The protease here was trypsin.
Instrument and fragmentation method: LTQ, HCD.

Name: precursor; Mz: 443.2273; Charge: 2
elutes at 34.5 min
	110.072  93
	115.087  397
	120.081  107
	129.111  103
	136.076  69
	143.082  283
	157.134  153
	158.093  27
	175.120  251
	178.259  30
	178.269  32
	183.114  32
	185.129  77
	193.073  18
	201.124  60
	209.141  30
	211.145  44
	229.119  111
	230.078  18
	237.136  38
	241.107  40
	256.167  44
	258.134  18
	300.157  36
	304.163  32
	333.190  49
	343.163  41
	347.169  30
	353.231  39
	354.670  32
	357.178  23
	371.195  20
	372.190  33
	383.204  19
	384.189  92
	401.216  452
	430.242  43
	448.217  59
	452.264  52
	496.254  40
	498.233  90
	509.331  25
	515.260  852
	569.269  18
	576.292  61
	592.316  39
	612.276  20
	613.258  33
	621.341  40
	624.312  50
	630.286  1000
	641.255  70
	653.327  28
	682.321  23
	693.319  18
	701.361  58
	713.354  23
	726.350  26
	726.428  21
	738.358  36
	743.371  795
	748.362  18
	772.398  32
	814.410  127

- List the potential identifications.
  AALDNPER - 99%

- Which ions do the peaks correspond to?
  y1: 175.120
y2: 304.163
y3: 401.216
y4: 515.260
y4²⁺: 258.134
y5: 630.286
y6: 743.371
y6²⁺: 372.190
y7: 814.410
b2: 143.082
b3: 256.167
b4: 371.195
y1-NH3: 158.093
y3-H2O: 383.204
y3-NH3: 384.189
y4-NH3: 498.233
y5-H2O: 612.276
y5-NH3: 613.258
y6-NH3: 726.350
b7-H2O: 693.319
a2: 115.087
AL-CO internal: 157.134
AL internal: 185.129
LD-CO internal: 201.124
LD internal: 229.119
DN internal: 230.078
ALD internal: 300.157
LDN internal: 343.163

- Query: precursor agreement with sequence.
  Calculated m/z: 443.2249; error: +5.5 ppm.

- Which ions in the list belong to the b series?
  b2, b3 and b4.

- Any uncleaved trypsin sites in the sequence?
  None present.

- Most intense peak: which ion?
  The identity of the m/z 630.286 peak is y5: the last 5 residues (DNPER), charge 1+.